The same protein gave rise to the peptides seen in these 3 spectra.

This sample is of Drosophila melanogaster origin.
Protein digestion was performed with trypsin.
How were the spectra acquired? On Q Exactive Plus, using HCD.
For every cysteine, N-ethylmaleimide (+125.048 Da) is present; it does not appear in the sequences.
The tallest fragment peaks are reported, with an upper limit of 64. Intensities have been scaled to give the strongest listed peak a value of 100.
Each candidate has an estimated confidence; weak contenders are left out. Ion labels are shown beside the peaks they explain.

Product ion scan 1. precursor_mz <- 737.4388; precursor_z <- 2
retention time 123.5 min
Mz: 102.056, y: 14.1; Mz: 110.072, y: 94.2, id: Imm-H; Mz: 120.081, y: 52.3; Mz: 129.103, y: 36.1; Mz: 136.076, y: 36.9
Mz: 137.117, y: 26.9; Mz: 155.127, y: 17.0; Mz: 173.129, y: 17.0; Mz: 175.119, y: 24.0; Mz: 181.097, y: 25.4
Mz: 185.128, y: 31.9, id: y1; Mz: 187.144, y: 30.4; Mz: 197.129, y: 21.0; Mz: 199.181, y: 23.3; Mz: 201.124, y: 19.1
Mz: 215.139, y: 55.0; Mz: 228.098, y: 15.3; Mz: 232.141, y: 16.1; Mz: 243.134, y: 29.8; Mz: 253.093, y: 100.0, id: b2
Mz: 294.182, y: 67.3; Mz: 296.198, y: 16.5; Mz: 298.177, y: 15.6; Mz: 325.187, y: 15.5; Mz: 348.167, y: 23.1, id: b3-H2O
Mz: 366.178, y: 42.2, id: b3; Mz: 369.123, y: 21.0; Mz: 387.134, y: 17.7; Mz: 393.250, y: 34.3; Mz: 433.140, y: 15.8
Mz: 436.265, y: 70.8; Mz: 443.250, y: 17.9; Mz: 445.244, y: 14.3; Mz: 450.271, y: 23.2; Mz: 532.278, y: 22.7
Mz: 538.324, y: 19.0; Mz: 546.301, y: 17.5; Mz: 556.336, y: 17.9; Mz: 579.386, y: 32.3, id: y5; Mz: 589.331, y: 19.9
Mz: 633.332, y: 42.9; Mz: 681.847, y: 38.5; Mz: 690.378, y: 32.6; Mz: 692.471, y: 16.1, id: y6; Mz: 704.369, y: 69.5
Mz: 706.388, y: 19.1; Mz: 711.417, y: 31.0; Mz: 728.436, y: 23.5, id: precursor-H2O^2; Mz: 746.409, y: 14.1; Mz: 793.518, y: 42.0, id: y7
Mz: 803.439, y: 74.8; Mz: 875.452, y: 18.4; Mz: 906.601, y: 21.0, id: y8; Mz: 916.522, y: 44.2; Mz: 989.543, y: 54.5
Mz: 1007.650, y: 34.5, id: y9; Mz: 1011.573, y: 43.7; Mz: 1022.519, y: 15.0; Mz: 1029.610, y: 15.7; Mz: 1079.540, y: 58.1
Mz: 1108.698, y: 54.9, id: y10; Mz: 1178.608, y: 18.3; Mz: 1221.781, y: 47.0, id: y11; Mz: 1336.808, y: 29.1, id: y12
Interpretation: HDITTLTIPALLR(+10) - almost certain, 99%

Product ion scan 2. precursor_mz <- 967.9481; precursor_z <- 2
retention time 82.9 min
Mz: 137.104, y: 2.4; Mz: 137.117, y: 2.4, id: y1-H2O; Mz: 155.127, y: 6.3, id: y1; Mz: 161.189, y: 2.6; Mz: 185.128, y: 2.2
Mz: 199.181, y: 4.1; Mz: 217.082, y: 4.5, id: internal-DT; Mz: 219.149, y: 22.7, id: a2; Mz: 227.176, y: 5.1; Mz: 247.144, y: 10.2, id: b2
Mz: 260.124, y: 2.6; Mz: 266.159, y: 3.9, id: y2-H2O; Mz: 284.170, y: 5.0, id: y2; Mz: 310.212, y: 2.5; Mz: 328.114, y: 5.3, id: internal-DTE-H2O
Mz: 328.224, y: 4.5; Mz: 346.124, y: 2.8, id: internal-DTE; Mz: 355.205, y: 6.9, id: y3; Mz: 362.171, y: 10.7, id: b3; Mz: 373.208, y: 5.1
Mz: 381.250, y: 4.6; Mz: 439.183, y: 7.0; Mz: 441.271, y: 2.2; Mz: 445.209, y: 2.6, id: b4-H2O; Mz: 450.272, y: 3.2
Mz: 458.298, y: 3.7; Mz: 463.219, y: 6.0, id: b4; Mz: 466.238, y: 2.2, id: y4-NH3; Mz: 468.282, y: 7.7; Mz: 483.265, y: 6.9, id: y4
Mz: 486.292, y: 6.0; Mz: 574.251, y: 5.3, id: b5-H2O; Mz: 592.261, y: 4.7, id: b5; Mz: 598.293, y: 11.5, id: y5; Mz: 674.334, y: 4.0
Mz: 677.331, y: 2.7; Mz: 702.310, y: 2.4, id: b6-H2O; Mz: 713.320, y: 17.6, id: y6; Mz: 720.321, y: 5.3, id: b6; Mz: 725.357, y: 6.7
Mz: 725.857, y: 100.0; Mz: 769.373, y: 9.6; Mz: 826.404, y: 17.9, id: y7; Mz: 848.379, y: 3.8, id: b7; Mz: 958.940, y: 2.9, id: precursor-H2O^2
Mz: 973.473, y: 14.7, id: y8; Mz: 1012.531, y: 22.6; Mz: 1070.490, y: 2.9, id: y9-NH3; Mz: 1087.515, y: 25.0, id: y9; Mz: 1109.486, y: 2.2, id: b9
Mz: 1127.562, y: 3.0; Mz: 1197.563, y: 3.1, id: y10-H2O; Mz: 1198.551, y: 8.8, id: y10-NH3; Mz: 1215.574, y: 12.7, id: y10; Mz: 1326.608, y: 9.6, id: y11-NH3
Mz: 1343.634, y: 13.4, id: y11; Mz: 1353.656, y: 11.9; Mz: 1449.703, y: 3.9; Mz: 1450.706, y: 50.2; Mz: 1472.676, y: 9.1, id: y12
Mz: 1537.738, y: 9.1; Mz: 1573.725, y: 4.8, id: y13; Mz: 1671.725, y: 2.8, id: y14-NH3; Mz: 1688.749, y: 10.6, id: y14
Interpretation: FVDTEQQNFLDDQAEK(+8) - almost certain, 99%

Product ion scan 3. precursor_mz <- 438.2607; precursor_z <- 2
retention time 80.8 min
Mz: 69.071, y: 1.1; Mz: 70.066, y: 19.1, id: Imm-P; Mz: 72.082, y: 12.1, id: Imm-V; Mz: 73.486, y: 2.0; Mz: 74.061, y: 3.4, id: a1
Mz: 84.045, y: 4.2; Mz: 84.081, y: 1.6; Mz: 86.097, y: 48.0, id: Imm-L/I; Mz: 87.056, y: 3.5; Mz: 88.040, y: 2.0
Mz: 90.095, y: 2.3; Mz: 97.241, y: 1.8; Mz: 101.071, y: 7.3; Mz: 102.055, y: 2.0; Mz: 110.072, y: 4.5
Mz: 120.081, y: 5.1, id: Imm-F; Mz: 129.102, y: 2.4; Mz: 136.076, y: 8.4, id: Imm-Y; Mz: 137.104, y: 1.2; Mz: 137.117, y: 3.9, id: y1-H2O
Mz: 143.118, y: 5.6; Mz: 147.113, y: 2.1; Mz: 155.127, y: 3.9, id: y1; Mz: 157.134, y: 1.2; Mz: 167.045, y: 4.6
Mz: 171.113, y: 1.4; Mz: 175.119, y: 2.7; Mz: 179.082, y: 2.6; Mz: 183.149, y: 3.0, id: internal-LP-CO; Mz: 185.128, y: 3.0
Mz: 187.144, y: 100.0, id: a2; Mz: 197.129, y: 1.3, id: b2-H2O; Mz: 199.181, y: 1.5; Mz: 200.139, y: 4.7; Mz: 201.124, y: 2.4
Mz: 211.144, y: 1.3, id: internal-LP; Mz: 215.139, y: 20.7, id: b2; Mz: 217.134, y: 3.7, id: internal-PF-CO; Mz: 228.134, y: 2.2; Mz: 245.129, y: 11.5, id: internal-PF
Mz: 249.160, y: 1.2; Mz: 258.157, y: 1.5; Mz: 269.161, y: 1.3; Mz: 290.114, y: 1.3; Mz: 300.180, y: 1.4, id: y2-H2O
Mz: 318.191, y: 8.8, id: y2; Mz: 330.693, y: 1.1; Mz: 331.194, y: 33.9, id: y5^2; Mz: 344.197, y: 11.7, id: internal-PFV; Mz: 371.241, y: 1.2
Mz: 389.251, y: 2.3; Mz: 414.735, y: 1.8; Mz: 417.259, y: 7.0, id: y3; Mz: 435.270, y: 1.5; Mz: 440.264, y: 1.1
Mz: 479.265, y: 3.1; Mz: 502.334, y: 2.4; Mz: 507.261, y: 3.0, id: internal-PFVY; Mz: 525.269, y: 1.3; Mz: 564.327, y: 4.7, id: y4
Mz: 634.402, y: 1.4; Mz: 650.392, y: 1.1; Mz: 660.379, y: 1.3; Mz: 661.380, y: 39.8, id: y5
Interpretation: TLPFVYK(+8) - almost certain, 99%

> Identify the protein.
LD27564p (Dmel\CG9986, Q9VAU6).

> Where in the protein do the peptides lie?
TLPFVYK (8-14), FVDTEQQNFLDDQAEK (71-86), HDITTLTIPALLR (445-457).

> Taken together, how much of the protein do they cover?
The covered part amounts to 36 of 535 residues (7%).